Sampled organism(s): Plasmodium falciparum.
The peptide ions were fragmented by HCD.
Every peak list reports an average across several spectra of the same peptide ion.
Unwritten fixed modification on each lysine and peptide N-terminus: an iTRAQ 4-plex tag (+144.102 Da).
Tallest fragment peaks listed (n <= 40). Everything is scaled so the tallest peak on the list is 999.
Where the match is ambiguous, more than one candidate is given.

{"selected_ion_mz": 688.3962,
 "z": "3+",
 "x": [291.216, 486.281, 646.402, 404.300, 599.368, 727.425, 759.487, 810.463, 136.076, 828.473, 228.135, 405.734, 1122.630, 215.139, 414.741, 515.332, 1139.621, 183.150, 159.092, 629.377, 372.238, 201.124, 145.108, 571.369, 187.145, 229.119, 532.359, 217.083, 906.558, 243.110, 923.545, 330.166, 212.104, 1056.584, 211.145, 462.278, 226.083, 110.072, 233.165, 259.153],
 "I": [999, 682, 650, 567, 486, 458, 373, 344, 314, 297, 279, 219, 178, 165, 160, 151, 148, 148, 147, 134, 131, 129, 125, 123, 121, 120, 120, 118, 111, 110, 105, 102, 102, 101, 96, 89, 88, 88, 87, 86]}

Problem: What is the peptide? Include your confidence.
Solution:
1) NINIQTIDTFINQLK, 99%

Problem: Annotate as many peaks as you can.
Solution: y1 = 291.22, b3 = 486.28, y4 = 646.40, y2 = 404.30, b4 = 599.37, b5 = 727.43, y5 = 759.49, b6-18 = 810.46, b6 = 828.47, int IN = 228.14, y8 = 1122.63, int TI = 215.14, y3-17 = 515.33, b9-18 = 1139.62, y4-17 = 629.38, b2 = 372.24, int ID-28 = 201.12, whole tag = 145.11, a4 = 571.37, int TI-28 = 187.15, int ID = 229.12, y3 = 532.36, int DT = 217.08, y6 = 906.56, int NQ = 243.11, b7-18 = 923.55, int TID = 330.17, b8 = 1056.58, b1 = 259.15

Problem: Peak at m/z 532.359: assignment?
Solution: The annotation at m/z 532.359 is y3, which stands for the last 3 residues (QLK), charge 1+.